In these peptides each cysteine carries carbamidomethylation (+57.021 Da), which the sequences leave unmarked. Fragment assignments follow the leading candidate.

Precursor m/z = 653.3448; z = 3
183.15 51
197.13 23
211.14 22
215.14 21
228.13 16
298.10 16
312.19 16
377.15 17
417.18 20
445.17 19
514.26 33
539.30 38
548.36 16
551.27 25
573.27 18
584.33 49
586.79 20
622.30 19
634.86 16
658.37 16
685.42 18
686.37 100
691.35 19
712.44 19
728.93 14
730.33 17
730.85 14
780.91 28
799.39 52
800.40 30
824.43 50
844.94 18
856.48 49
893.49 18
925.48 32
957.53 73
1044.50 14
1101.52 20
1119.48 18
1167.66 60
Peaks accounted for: 539.30 = y5; 686.37 = y6; 856.48 = y8; 957.53 = y9; 1167.66 = y11; 584.33 = y11^2+; 634.86 = y12^2+; 298.10 = b3-H2O; 445.17 = b4-H2O; 312.19 = internal TPI
Best hit: Q(+0.98)ADFVQTPITGIFGGHIR
ID confidence: 70%
Other contenders: QADFVQ(+0.98)TPITGIFGGHIR 15%; QADFVQTPITGIFGGHIR at M+1 5%
From protein: Ubiquitin carboxyl-terminal hydrolase 10 (USP10, Q14694); Species: Homo sapiens; Precursor neutral mass: 1957.013 Da

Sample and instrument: Biological source: Homo sapiens. Sample details: run type: fraction series; material: cell lysate tryptic digest; method: 2D SCX-RP UHPLC-MS/MS, long gradients; fraction: SCX 50 mM salt step. Cleavage enzyme: trypsin. The fragments were produced by HCD.